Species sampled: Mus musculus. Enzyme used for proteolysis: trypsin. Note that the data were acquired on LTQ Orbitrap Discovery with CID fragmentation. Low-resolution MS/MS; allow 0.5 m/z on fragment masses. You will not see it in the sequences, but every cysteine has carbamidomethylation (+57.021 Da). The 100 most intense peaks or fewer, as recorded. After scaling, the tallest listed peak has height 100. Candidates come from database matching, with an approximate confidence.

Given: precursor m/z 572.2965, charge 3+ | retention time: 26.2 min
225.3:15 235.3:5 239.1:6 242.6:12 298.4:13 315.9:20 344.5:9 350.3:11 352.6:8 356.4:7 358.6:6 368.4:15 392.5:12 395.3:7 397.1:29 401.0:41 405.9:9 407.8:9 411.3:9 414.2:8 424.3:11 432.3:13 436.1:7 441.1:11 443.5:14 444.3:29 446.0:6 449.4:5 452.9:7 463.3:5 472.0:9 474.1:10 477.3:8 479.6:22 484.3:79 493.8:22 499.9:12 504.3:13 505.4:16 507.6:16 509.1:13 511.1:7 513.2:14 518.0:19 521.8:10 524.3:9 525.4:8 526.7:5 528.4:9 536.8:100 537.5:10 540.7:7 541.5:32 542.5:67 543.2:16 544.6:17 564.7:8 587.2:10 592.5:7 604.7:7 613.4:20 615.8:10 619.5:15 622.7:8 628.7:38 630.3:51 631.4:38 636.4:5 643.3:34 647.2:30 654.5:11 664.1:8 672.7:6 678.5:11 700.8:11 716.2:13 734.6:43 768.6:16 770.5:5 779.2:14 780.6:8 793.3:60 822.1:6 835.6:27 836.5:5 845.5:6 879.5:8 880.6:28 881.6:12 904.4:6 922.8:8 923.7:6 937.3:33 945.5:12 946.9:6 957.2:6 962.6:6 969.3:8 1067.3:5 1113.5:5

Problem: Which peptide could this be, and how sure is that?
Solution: RAAGQYSTSYAQQKR [0.99]

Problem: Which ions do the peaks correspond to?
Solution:
ion	m/z
b4	356.4
y3-NH3	414.2
y7++	441.1
b5	484.3
b10++	543.2
y5	630.3
b6	647.2
b7	734.6
y6	793.3
b8	835.6
b8 13C	836.5
y7	880.6
y7 13C	881.6
b9-H2O	904.4

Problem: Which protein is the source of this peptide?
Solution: Isoform 2 of Dynamin-like GTPase OPA1, mitochondrial (Opa1, P58281-2), residues 230 to 244.

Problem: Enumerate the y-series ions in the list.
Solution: y5, y6 and y7.

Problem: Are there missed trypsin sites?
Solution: Total missed: 2 (after R1 and K14).